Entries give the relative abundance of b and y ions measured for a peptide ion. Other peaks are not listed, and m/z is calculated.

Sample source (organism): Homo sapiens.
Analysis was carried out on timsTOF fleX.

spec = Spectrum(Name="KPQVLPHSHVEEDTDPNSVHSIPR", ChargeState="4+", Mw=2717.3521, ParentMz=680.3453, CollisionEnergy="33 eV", mz=[887.510,909.490,962.463,1005.979,1024.569,1028.478,1055.514], intensity=[15,56,100,38,72,86,36], ann=["b8","y8","b17^2","b18^2","b9","y18^2","b19^2"])

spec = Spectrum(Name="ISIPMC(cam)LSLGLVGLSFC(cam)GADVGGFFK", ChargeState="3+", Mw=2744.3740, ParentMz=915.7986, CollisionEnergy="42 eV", mz=[769.388,815.415,865.932,897.446,902.447,1015.531,1057.477,1072.553,1185.637], intensity=[47,91,100,45,66,43,87,60,47], ann=["y7","b7","y17^2","y9","b8","b9","y10","b10","b11"])

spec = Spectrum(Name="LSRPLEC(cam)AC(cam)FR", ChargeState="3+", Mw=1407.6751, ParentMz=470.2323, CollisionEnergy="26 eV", mz=[357.147,482.218,648.303,696.404,713.286,842.328,856.435,927.472,1052.465], intensity=[64,46,100,67,15,14,60,58,66], ann=["y5^2","y3","y10^2","b6","y5","y6","b7","b8","y8"])

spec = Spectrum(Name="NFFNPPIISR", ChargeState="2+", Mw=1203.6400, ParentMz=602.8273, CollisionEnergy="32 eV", mz=[682.425,796.468,830.420,943.504,943.536,1090.604], intensity=[30,12,43,100,99,70], ann=["y6","y7","b7","b8","y8","y9"])

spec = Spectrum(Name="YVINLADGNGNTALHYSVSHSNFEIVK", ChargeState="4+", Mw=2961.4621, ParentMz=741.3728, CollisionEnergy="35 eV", mz=[916.471,973.492,973.510,1002.003,1060.542,1087.535,1107.532,1145.048], intensity=[55,90,45,100,87,31,34,69], ann=["y16^2","y17^2","y8","y18^2","y9","y20^2","b21^2","y21^2"])